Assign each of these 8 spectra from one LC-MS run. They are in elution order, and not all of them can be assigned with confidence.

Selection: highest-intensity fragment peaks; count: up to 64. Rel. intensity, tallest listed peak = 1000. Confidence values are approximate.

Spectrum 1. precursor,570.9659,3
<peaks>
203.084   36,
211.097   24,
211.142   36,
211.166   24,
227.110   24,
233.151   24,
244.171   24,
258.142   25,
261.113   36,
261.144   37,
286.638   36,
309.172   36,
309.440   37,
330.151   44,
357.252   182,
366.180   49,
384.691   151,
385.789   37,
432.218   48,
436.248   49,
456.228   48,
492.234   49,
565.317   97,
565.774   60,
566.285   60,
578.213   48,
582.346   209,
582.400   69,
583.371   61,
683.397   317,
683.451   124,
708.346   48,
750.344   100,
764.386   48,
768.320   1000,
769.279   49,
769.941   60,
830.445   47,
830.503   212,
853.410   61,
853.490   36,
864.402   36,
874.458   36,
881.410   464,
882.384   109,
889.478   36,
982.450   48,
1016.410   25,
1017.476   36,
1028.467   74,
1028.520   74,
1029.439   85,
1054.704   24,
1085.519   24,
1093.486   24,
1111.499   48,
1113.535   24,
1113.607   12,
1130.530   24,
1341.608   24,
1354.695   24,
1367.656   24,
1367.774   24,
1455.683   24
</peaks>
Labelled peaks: y3 = 357.252, y5 = 582.346, y6 = 683.397, y7 = 830.503, b6 = 566.285, b8 = 768.320, b9 = 881.410, b10 = 1028.467, y5-NH3 = 565.317, b8-H2O = 750.344, b9-NH3 = 864.402, b9-H2O++ = 432.218, b11-H2O = 1111.499, a9 = 853.410, int. PI = 211.142, int. PQPI = 436.248
Candidates, best first: {"LGHGNSSDLFTPQPIK": "90%"}
Mods: none
Calculated mass: 1709.8737 Da
Bond coverage: 6 of 15
Protein: Regulator of chromosome condensation, RCC1 (COLO4_12068, A0A1R3K2A2)
Neutral mass: 1709.876 Da
Order taken from the database: L1-S6, S7-D8, P12-Q13, P14-K16

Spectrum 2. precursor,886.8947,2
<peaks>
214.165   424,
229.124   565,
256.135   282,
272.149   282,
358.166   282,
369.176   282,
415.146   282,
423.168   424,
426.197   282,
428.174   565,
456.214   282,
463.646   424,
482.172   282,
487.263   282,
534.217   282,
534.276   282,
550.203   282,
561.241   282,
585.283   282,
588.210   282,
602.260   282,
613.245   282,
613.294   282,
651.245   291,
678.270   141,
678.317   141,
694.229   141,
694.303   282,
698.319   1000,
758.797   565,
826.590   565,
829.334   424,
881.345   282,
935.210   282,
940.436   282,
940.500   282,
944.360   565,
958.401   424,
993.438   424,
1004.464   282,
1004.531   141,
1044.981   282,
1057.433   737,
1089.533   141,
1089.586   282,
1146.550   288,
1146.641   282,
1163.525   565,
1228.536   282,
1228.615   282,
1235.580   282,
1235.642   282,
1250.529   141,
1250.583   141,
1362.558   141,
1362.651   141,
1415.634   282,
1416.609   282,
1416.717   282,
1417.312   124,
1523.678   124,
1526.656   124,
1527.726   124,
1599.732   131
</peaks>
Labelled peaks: y6 = 829.334, y7 = 944.360, y8 = 1057.433, y12 = 1415.634, b2 = 229.124, b3 = 358.166, y4-NH3 = 534.217, y8-CH4SO = 993.438, y13-H2O = 1526.656, b7-H2O = 698.319, b10-H2O = 1089.533
Candidates, best first: {"LDESTGLIDYDQM(ox)EK": "90%"}
Mods: oxidation on M13
Calculated mass: 1771.7822 Da
Bond coverage: 5 of 14
Protein: Serine hydroxymethyltransferase (COLO4_11685, A0A1R3K3K7)
Neutral mass: 1771.775 Da
Order taken from the database: L1-D2, S4-L7, Y10-K15

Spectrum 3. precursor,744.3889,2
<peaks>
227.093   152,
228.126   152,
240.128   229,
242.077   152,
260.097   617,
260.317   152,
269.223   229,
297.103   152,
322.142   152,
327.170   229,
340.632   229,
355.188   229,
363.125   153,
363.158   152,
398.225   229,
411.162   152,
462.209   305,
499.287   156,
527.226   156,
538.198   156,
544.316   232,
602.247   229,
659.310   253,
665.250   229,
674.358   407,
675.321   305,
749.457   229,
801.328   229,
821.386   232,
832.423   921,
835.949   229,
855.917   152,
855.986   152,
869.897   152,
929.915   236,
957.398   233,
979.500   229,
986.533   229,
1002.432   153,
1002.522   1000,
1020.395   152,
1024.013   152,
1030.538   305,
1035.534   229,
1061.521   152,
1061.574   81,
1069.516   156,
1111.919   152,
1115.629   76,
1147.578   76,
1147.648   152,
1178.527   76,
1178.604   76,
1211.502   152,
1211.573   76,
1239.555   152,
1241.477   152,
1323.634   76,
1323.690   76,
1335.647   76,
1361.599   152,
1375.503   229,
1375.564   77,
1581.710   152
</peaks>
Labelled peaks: y6 = 674.358, y8 = 832.423, y10 = 1002.522, y11 = 1115.629, b3 = 260.097, b3-H2O = 242.077, b13-NH3 = 1211.573, b14-H2O = 1323.634
Candidates, best first: {"DGSLLAVSANENGIK": "90%"}
Mods: none
Calculated mass: 1486.7627 Da
Bond coverage: 5 of 14
Protein: CTLH domain-containing protein (COLO4_11853, A0A1R3K2Y8)
Neutral mass: 1486.763 Da
Order taken from the database: D1-S3, A6-V7, S8-A9, N10-K15

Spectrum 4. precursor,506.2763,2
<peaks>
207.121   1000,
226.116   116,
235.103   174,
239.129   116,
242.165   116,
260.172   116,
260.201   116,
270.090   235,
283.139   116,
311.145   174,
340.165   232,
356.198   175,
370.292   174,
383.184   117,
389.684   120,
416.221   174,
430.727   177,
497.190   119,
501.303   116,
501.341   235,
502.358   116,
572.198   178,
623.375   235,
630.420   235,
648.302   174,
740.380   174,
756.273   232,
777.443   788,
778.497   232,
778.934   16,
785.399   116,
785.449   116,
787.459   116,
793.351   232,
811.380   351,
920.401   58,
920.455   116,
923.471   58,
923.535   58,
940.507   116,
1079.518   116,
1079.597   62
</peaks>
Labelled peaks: y2 = 260.201, y5 = 501.341, y7 = 777.443, y8 = 940.507, b2 = 235.103, y8-NH3 = 923.471
Candidates, best first: {"AYFEAVALK": "99%"}
Mods: none
Calculated mass: 1010.5437 Da
Bond coverage: 4 of 8
Protein: S-methyl-5-thioribose kinase (COLO4_32583, A0A1R3GZ35)
Neutral mass: 1010.538 Da
Order taken from the database: F3-E4, A5-A7, L8-K9

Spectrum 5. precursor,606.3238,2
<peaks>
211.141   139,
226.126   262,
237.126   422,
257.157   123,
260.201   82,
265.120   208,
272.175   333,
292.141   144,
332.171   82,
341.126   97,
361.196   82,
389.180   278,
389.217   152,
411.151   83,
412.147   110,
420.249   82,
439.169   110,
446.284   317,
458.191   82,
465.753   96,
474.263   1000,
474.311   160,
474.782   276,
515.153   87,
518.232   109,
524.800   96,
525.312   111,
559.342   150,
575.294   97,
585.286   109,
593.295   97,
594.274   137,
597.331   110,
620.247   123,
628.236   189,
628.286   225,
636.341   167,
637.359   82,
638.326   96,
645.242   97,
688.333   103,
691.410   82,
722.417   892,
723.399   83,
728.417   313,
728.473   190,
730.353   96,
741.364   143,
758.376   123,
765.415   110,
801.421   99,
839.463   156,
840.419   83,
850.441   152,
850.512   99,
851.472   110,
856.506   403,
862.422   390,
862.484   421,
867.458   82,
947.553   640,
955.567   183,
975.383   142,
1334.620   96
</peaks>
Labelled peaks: y2 = 260.201, y3 = 446.284, y4 = 559.342, y5 = 722.417, y6 = 850.512, y7 = 947.553, y7++ = 474.263, y8++ = 524.800, b2 = 265.120, y7-NH3++ = 465.753, a2 = 237.126, prec-H2O++ = 597.331, int. PQY = 389.180
Candidates, best first: {"YTPQYIWLK": "99%"}
Mods: none
Calculated mass: 1210.6386 Da
Bond coverage: 7 of 8
Protein: Purple acid phosphatase (COLO4_15561, A0A1R3JMB4)
Neutral mass: 1210.633 Da
Order taken from the database: L8-K9

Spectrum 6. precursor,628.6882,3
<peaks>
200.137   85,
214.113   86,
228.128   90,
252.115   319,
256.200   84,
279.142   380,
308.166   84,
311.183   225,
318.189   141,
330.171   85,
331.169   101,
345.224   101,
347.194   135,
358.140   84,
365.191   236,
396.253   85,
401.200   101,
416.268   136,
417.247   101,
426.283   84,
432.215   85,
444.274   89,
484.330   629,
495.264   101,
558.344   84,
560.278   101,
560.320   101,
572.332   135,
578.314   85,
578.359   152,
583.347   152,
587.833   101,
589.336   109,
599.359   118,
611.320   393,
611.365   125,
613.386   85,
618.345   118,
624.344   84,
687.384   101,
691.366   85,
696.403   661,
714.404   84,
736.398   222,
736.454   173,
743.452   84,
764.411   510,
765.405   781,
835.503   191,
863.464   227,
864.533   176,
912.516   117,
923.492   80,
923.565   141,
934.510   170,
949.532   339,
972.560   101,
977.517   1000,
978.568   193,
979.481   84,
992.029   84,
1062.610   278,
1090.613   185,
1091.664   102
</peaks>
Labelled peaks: y4 = 484.330, y5 = 599.359, y6 = 696.403, y8 = 923.565, y10++ = 560.320, b2 = 252.115, b3 = 365.191, b5 = 611.320, b7 = 765.405, y7-H2O++ = 396.253, b3-H2O = 347.194, b6-NH3 = 691.366
Candidates, best first: {"NHLFVPGPVNIPDPVIR": "99%"}
Mods: none
Calculated mass: 1883.0418 Da
Bond coverage: 8 of 16
Protein: alanine--glyoxylate transaminase (COLO4_07229, A0A1R3KKE6)
Neutral mass: 1883.043 Da
Order taken from the database: N1-H2, F4-V5, P6-G7, P8-V9, N10-I11, P14-R17

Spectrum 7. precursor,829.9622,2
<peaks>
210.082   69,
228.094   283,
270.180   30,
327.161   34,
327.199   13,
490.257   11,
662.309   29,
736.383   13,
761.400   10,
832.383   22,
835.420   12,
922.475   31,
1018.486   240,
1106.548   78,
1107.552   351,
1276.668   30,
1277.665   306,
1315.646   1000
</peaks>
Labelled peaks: y11 = 1106.548, y13 = 1276.668, b3 = 270.180
Candidates, best first: {"VGLIGLGQSVSSPAAFR": "60%"}
Neutral mass: 1657.910 Da

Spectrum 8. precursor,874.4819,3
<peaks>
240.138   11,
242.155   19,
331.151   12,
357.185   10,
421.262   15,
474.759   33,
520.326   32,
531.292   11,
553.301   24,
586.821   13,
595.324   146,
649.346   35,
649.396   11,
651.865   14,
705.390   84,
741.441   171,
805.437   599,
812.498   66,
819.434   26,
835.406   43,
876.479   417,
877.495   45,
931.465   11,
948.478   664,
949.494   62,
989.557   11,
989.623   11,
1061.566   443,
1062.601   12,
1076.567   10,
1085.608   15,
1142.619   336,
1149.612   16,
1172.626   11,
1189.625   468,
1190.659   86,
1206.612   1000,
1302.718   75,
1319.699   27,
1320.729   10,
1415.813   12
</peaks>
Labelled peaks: y4 = 520.326, y5 = 649.346, y7 = 805.437, y8 = 876.479, y9 = 989.557, y10 = 1149.612, y11 = 1206.612, y12 = 1319.699, b4 = 421.262, b7 = 705.390, b8 = 819.434, b9 = 948.478, b9++ = 474.759, b10 = 1061.566, b10++ = 531.292, b11 = 1189.625, b11++ = 595.324, b12 = 1302.718, b12++ = 651.865, b13 = 1415.813, y7-CH4SO = 741.441, y10-CH4SO = 1085.608, y11-CH4SO = 1142.619, b9-NH3 = 931.465, b11-NH3 = 1172.626, b11-NH3++ = 586.821, y8 M+1 = 877.495, b9 M+1 = 949.494
Candidates, best first: {"IGHLGNLNELQLLGC(cam)LAGVEM(ox)ILK": "99%"}
Mods: carbamidomethylation on C15 and oxidation on M21
Calculated mass: 2620.4081 Da
Bond coverage: 14 of 23
Protein: alanine--glyoxylate transaminase (COLO4_07229, A0A1R3KKE6)
Neutral mass: 2620.424 Da
Order taken from the database: I1-L4, G5-L7, G18-V19, M21-K24

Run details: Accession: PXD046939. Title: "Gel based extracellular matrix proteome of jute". In terms of species, the sample is from Corchorus olitorius. The sample: strain: O-4; material: seedling. Protease: trypsin. MS/MS acquired on TripleTOF 6600.